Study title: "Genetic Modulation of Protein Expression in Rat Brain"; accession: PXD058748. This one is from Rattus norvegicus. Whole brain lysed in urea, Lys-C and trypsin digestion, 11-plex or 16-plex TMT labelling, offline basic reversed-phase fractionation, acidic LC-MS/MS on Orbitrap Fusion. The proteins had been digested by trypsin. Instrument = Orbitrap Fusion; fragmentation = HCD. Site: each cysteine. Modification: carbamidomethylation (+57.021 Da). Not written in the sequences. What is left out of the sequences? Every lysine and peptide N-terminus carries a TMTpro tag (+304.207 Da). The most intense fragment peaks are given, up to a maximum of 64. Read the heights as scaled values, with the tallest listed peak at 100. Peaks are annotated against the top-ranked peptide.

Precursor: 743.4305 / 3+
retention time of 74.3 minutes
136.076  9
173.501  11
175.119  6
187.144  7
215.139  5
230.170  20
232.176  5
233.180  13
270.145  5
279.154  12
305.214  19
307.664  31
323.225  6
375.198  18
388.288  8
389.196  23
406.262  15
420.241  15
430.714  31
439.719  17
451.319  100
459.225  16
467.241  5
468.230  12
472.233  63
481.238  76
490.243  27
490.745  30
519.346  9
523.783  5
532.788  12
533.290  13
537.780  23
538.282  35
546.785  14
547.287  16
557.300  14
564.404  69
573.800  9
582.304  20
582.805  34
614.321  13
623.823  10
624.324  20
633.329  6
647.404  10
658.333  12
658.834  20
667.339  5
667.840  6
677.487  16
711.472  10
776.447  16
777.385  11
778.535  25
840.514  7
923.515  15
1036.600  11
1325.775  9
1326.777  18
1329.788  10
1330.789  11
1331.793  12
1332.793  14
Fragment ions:
451.32,y(1)+ +K
564.40,y(2)+ +L
677.49,y(3)+ +L
778.54,y(4)+ +T
420.24,b(1)+ +D
557.30,b(2)+ +H
279.15,b(2)++
614.32,b(3)+ +G
307.66,b(3)++
777.39,b(4)+ +Y
389.20,b(4)++
439.72,b(5)++ +T
490.24,b(6)++ +T
546.79,b(7)++ +L
582.30,b(8)++ +A
270.15,b(2)-H2O++
430.71,b(5)-H2O++
481.24,b(6)-H2O++
537.78,b(7)-H2O++
623.82,b(9)-H2O++
667.34,b(10)-H2O++
187.14,int TL-CO
215.14,int TL
136.08,Imm-Y
305.21,cleaved tag
490.75,b(6)++ 13C
547.29,b(7)++ 13C
667.84,b(10)-H2O++ 13C
ID: DHGYTTLATSVTLLK, confident
Modified residues: only the fixed ones | Elemental formula: C88[13C]14H168N20[15N]4O30 | Monoisotopic mass: 2227.2709 Da | Error: -0.6 ppm | Matched intensity: 56% | Backbone bonds with an ion: 12 of 14 | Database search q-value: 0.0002 | Protein match: SWI/SNF-related matrix-associated actin-dependent regulator of chromatin subfamily B member 1 (Smarcb1, A0ABK0KYM1) | Species: Rattus norvegicus